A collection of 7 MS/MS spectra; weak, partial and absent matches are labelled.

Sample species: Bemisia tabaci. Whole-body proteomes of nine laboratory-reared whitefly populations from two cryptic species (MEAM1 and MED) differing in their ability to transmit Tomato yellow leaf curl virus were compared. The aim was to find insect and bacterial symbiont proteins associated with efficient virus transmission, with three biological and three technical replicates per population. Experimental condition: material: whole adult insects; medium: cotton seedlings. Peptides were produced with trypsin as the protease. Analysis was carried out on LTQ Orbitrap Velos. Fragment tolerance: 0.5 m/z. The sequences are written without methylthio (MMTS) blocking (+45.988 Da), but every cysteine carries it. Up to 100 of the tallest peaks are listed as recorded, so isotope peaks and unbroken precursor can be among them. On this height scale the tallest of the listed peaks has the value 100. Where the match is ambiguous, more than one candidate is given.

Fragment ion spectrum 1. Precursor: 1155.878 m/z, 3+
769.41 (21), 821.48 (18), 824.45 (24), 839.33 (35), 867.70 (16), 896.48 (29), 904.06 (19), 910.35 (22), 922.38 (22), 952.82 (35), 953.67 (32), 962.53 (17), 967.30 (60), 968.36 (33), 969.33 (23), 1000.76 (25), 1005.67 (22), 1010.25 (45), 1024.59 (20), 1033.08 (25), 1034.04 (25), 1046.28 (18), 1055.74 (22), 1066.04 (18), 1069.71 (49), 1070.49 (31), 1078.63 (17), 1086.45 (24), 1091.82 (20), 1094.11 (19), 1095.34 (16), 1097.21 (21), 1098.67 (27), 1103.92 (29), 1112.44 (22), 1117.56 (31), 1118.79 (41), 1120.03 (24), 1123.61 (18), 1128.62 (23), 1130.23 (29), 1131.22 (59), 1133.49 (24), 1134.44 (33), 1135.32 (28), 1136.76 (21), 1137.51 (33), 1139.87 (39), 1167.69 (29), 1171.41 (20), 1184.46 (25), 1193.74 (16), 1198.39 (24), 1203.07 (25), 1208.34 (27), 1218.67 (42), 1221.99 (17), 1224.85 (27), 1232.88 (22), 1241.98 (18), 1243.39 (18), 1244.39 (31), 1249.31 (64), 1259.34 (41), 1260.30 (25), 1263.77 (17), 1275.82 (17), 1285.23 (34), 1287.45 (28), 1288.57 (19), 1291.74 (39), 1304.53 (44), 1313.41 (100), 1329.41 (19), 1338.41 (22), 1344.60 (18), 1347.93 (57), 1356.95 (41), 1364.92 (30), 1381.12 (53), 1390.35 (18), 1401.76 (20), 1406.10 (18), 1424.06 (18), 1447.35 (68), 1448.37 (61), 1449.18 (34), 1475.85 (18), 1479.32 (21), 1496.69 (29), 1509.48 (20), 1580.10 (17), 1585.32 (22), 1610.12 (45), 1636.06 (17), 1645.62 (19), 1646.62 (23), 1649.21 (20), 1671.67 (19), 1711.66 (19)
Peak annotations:
- y(7), 839.33
- y(8), 910.35
- b(19)^2, 952.82
- y(9), 967.30
- y(9) isotope, 968.36
- y(32)^3 or b(12)-H2O, 1117.56
- y(10), 1130.23
- b(23)^2, 1167.69
- y(22)^2, 1193.74
- b(24)^2, 1249.31
- y(11), 1259.34
- y(11) isotope, 1260.30
- b(26)^2, 1313.41
- b(27)^2, 1356.95
- y(12), 1390.35
- y(13), 1447.35
- y(13) isotope, 1448.37
Proposed peptides: {"LLGCHIIGPGAGELINEAVLGMEYGASCEDIAR as its M+2 isotope": 0.65, "LLGCHIIGPGAGELIN(+0.98)EAVLGMEYGASCEDIAR as its M+1 isotope": 0.25}
Either deamidation, or the instrument picked a heavier isotope.
Taxon: Bemisia tabaci

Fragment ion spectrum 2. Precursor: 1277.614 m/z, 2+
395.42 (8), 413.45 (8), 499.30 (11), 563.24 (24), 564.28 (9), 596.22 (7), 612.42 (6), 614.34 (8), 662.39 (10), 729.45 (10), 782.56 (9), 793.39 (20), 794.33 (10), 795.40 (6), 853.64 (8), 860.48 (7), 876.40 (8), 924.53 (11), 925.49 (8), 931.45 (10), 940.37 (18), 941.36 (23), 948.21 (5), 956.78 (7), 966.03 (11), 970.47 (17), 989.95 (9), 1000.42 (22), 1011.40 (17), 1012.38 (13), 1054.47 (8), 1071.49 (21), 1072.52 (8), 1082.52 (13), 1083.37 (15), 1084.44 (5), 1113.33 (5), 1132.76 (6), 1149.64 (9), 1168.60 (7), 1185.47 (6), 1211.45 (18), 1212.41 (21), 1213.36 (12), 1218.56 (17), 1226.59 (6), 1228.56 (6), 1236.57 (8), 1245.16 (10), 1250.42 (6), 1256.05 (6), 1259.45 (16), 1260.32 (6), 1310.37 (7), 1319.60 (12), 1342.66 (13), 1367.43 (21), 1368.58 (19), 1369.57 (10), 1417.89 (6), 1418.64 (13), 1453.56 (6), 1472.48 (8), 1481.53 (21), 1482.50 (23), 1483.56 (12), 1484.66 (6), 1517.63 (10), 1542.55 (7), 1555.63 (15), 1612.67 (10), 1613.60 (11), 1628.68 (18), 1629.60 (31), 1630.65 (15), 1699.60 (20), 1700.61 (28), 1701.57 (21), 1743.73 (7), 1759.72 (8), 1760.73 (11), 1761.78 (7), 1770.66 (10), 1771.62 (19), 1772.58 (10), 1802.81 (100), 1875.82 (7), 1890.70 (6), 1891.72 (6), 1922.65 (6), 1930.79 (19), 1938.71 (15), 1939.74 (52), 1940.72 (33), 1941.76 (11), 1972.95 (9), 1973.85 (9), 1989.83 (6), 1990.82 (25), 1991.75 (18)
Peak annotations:
- b(6), 499.30
- y(5), 563.24
- y(5) isotope, 564.28
- b(7)-H2O, 596.22
- b(7), 614.34
- y(7), 793.39
- y(7) isotope, 794.33
- y(8), 940.37
- y(19)^2, 970.47
- y(9), 1011.40
- y(9) isotope, 1012.38
- b(12), 1071.49
- b(12) isotope, 1072.52
- y(10), 1082.52
- y(23)^2, 1149.64
- y(11), 1211.45
- b(14)-NH3, 1226.59
- y(12), 1310.37
- b(15), 1342.66
- y(13), 1367.43
- y(13) isotope, 1368.58
- b(16)-H2O, 1453.56
- y(14), 1482.50
- y(14) isotope, 1483.56
- b(17), 1542.55
- b(18), 1613.60
- y(15), 1629.60
- y(15) isotope, 1630.65
- y(16), 1700.61
- y(16) isotope, 1701.57
- b(19)-NH3, 1743.73
- b(19), 1760.73
- b(19) isotope, 1761.78
- y(17), 1771.62
- y(17) isotope, 1772.58
- b(20), 1891.72
- y(19), 1939.74
- y(19) isotope, 1940.72
- b(21), 1990.82
- b(21) isotope, 1991.75
Proposed peptides: {"GVVATADPAAAFN(+0.98)GVEAAFMVGSM(+15.99)PR as its M+1 isotope": 0.90}
Matched intensity: 47%; Taxon: Bemisia tabaci

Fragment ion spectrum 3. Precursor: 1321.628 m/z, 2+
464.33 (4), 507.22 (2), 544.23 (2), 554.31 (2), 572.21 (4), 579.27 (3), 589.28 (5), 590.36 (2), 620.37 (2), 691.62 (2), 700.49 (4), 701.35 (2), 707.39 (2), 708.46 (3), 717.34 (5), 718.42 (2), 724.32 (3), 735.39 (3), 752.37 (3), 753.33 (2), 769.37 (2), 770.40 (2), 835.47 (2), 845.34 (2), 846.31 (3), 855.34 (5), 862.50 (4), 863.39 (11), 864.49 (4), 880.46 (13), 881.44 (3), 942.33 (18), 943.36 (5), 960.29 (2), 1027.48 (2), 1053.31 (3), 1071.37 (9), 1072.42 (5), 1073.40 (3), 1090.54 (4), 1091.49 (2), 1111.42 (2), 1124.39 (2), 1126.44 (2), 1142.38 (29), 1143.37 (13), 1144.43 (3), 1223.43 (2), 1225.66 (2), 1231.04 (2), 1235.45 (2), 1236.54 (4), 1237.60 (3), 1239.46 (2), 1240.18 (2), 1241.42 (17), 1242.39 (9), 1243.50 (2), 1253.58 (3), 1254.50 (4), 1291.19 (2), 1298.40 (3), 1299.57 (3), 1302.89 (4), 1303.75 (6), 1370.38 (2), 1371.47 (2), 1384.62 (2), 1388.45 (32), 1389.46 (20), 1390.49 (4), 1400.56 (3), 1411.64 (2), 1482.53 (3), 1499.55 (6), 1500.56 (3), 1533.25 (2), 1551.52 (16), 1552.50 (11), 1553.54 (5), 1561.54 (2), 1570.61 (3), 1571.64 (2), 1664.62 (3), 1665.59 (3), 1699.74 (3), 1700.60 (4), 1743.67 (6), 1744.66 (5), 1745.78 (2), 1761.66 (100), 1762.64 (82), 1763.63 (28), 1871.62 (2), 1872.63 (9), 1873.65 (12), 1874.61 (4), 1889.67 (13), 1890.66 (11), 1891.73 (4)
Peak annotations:
- b(5)-NH3, 572.21
- y(5), 579.27
- b(5), 589.28
- b(5) isotope, 590.36
- a(6), 724.32
- b(6), 752.37
- b(6) isotope, 753.33
- y(7), 855.34
- b(7)-NH3, 863.39
- b(7)-NH3 isotope, 864.49
- b(7), 880.46
- y(8), 942.33
- y(8) isotope, 943.36
- b(8)-NH3, 960.29
- y(9)-H2O, 1053.31
- y(9), 1071.37
- b(9), 1090.54
- b(9) isotope, 1091.49
- y(10), 1142.38
- y(10) isotope, 1143.37
- y(11)-H2O, 1223.43
- b(10)-H2O, 1235.45
- b(10)-NH3, 1236.54
- b(10)-NH3 isotope, 1237.60
- y(21)^2, 1239.46
- y(11), 1241.42
- y(11) isotope, 1242.39
- b(10), 1253.58
- y(12)-H2O, 1370.38
- y(12), 1388.45
- y(12) isotope, 1389.46
- b(11), 1400.56
- b(12)-NH3, 1482.53
- b(12), 1499.55
- b(12) isotope, 1500.56
- y(13), 1551.52
- y(13) isotope, 1552.50
- b(13), 1570.61
- b(13) isotope, 1571.64
- y(14), 1664.62
- y(14) isotope, 1665.59
- b(14), 1699.74
- y(15)-H2O, 1743.67
- y(15), 1761.66
- y(15) isotope, 1762.64
- y(16)-NH3, 1872.63
- y(16)-NH3 isotope, 1873.65
- y(16), 1889.67
- y(16) isotope, 1890.66
Proposed peptides: {"YPITNYQPLYFVAESFEDSTEK as its M+1 isotope": 0.99}
Matched intensity: 76%; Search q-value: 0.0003; Taxon: Bemisia tabaci

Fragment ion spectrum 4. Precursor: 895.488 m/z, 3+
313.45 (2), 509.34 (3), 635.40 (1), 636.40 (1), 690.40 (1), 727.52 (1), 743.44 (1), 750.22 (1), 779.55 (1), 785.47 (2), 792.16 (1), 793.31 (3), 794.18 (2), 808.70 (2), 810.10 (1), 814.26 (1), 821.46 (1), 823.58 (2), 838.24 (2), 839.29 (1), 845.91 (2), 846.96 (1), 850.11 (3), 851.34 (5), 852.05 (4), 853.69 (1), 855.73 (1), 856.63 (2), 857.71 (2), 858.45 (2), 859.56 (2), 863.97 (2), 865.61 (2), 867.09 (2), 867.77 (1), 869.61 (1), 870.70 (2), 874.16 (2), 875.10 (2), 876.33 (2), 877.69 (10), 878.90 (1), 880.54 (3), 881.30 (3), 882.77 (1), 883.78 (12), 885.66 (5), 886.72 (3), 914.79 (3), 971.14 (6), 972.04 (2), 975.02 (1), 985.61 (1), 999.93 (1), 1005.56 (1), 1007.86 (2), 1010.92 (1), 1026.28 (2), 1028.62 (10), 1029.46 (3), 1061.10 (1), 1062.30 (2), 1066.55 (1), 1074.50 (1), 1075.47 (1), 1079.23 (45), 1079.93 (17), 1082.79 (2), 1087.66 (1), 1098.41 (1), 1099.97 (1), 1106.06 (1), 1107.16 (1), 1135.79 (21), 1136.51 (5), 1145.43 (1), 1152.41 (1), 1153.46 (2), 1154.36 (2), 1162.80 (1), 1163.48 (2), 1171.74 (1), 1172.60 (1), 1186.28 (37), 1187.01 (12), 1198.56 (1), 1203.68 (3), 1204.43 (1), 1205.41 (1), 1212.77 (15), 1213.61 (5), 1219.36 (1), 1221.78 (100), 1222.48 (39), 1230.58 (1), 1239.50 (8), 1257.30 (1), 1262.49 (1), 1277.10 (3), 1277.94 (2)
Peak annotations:
- b(5)-H2O, 509.34
- y(14)^2, 793.31
- y(23)^3, 857.71
- y(16)^2, 914.79
- y(18)^2, 1028.62
- y(19)^2, 1079.23
- y(20)^2, 1135.79
- y(21)^2, 1186.28
- y(22)-H2O^2, 1212.77
- y(22)^2, 1221.78
Proposed peptides: {"LQATITDLELSLDVANKNNLELQK as its M+1 isotope": 0.90}
Matched intensity: 49%; Taxon: Bemisia tabaci

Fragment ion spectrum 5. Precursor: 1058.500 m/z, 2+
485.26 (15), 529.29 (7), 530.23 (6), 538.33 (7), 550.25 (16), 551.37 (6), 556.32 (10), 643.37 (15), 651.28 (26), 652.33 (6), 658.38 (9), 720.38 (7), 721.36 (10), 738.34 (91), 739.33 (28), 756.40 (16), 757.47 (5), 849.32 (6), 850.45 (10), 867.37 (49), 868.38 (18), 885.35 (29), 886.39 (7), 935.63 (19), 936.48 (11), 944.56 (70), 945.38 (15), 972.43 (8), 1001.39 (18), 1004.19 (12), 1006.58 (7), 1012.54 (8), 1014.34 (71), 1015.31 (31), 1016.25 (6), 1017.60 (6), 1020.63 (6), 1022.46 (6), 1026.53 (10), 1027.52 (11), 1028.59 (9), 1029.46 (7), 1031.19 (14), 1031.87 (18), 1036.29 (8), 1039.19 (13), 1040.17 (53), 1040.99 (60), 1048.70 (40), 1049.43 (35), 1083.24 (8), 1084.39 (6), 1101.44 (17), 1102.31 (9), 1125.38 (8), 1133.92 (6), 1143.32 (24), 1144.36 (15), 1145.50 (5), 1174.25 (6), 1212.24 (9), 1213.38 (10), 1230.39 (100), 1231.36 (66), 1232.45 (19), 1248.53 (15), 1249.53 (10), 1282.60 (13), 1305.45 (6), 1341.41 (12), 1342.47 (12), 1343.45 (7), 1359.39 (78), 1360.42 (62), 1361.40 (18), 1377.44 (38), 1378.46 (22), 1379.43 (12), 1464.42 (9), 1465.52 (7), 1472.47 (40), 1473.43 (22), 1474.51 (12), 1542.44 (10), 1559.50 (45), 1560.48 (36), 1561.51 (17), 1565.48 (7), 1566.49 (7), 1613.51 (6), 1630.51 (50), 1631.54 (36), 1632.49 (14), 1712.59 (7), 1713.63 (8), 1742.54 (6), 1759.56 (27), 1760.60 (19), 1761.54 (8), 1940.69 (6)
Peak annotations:
- y(4), 550.25
- y(4) isotope, 551.37
- y(5), 651.28
- y(5) isotope, 652.33
- b(7)-H2O or y(6), 738.34
- b(7), 756.40
- b(7) isotope, 757.47
- y(7)-H2O, 849.32
- y(7) or b(8)-H2O, 867.37
- b(8), 885.35
- b(8) isotope, 886.39
- y(16)^2, 944.56
- b(9), 972.43
- y(17)^2, 1001.39
- y(8), 1014.34
- y(8) isotope, 1015.31
- precursor-H2O^2, 1048.70
- b(10), 1101.44
- b(10) isotope, 1102.31
- y(9)-H2O, 1125.38
- y(9), 1143.32
- y(9) isotope, 1144.36
- y(10)-NH3, 1213.38
- y(10), 1230.39
- y(10) isotope, 1231.36
- b(11), 1248.53
- b(11) isotope, 1249.53
- y(11)-H2O, 1341.41
- y(11)-H2O isotope, 1342.47
- y(11), 1359.39
- y(11) isotope, 1360.42
- b(12), 1377.44
- b(12) isotope, 1378.46
- b(13), 1464.42
- b(13) isotope, 1465.52
- y(12), 1472.47
- y(12) isotope, 1473.43
- y(13), 1559.50
- y(13) isotope, 1560.48
- b(14), 1565.48
- b(14) isotope, 1566.49
- y(14)-NH3, 1613.51
- y(14), 1630.51
- y(14) isotope, 1631.54
- b(15), 1712.59
- b(15) isotope, 1713.63
- y(15)-NH3, 1742.54
- y(15), 1759.56
- y(15) isotope, 1760.60
- b(17), 1940.69
Proposed peptides: {"LNKEASLESEFESTFNNR as its M+1 isotope": 0.99}
Matched intensity: 67%; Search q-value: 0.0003; Taxon: Bemisia tabaci

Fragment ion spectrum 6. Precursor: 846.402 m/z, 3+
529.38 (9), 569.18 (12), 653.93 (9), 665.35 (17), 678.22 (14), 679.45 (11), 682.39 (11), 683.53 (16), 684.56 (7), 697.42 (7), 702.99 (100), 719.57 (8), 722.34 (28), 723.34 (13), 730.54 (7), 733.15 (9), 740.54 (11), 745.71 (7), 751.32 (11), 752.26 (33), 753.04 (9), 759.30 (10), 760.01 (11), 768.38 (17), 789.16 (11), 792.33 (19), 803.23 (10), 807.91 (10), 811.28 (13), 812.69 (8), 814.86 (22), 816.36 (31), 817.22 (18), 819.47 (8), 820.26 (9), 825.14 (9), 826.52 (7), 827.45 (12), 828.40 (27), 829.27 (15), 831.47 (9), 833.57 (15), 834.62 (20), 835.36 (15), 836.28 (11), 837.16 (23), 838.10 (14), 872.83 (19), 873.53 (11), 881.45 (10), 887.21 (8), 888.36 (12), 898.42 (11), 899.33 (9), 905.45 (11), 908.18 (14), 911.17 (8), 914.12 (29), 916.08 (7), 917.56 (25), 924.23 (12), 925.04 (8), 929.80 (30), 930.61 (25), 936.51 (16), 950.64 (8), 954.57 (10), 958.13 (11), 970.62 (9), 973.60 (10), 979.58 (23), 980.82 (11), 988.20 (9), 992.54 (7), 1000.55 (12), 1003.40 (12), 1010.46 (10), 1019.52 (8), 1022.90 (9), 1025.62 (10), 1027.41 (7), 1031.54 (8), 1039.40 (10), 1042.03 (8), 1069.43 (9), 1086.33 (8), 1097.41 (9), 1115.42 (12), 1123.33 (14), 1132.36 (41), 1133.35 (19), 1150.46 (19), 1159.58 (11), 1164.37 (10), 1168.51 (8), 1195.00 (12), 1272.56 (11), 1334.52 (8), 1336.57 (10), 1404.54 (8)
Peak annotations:
- y(7), 665.35
- b(7), 678.22
- y(15)^2, 702.99
- y(8), 722.34
- y(8) isotope, 723.34
- b(15)^2, 751.32
- y(16)^2, 759.30
- b(8), 792.33
- y(17)^2, 816.36
- y(9), 835.36
- b(9)-NH3, 888.36
- b(9), 905.45
- b(18)^2, 908.18
- y(19)^2, 929.80
- b(19)^2, 936.51
- y(20)^2, 979.58
- b(21)^2, 1000.55
- b(10), 1019.52
- b(11), 1132.36
- b(11) isotope, 1133.35
Proposed peptides: {"GSDCGIVNINIPTNGAEIGGAFGGEK as its M+1 isotope": 0.90}
Matched intensity: 32%; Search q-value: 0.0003; Taxon: Bemisia tabaci

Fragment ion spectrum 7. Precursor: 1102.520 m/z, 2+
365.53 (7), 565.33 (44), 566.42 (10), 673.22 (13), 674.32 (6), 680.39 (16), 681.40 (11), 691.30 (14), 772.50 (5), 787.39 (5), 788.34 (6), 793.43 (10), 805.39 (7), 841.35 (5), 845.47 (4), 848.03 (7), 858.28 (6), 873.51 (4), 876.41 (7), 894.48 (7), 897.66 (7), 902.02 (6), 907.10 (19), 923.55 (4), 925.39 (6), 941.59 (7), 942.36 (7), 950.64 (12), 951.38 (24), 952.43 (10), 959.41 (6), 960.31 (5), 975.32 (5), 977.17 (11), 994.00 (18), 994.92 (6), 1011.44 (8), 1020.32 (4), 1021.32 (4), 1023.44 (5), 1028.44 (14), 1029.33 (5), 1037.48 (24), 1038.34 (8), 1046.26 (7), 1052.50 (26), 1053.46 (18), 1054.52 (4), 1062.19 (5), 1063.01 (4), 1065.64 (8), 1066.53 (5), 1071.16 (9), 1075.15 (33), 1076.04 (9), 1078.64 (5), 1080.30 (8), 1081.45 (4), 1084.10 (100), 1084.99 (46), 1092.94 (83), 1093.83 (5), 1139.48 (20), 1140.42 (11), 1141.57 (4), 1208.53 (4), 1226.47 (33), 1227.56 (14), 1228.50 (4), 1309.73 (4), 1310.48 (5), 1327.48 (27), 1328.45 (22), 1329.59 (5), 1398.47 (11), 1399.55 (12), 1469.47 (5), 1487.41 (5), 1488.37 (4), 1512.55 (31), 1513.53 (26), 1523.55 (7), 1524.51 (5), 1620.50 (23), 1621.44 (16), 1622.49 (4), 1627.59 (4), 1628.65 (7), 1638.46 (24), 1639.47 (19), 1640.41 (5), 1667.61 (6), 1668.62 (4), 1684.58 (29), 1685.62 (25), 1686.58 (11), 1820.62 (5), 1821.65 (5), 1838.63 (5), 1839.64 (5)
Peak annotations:
- y(5), 565.33
- y(5) isotope, 566.42
- b(7)-H2O, 673.22
- y(6), 680.39
- b(7), 691.30
- b(8)-H2O, 787.39
- b(8)-NH3, 788.34
- y(7), 793.43
- b(9)-H2O, 858.28
- y(8), 894.48
- y(18)^2, 907.10
- y(19)^2, 950.64
- y(9), 951.38
- y(9) isotope, 952.43
- b(10)-H2O, 959.41
- b(10), 977.17
- y(20)^2, 994.00
- y(21)^2, 1037.48
- b(11)-H2O, 1046.26
- y(10), 1052.50
- y(10) isotope, 1053.46
- precursor-H2O^2, 1092.94
- y(11), 1139.48
- y(11) isotope, 1140.42
- y(12)-H2O, 1208.53
- y(12), 1226.47
- y(12) isotope, 1227.56
- y(13)-NH3, 1310.48
- y(13), 1327.48
- y(13) isotope, 1328.45
- y(14), 1398.47
- y(14) isotope, 1399.55
- y(15), 1512.55
- y(15) isotope, 1513.53
- b(16), 1523.55
- b(16) isotope, 1524.51
- b(17)-H2O, 1620.50
- b(17)-H2O isotope, 1621.44
- y(16), 1627.59
- b(17), 1638.46
- b(17) isotope, 1639.47
- y(17)-NH3, 1667.61
- y(17)-NH3 isotope, 1668.62
- y(17), 1684.58
- y(17) isotope, 1685.62
- b(19)-H2O, 1820.62
- b(19), 1838.63
- b(19) isotope, 1839.64
Proposed peptides: {"ESSSKGDNATSSTGTIDSIFAK as its M+1 isotope": 0.99}
Matched intensity: 62%; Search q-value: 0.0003; Taxon: Bemisia tabaci